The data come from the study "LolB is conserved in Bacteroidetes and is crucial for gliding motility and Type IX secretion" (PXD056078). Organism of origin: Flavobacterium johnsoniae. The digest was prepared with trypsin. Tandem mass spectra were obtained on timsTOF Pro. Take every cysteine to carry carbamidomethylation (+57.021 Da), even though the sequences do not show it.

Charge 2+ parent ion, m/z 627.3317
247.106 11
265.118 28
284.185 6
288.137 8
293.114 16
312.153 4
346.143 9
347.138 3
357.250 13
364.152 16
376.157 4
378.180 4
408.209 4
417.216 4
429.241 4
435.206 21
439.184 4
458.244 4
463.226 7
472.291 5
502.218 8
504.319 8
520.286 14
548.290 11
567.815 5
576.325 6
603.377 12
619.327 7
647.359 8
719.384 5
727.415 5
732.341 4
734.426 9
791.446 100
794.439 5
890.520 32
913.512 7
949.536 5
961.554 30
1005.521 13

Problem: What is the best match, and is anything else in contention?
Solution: EYAVGMVFLPK 99%

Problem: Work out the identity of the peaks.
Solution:
a2	265.118
internal VGM	288.137
b2	293.114
b3-H2O	346.143
y3	357.250
b3	364.152
internal GMVF	435.206
b4	463.226
y4	504.319
b7-H2O	732.341
y6	734.426
y7	791.446
y8	890.520
y9	961.554

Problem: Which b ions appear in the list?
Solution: b2, b3 and b4.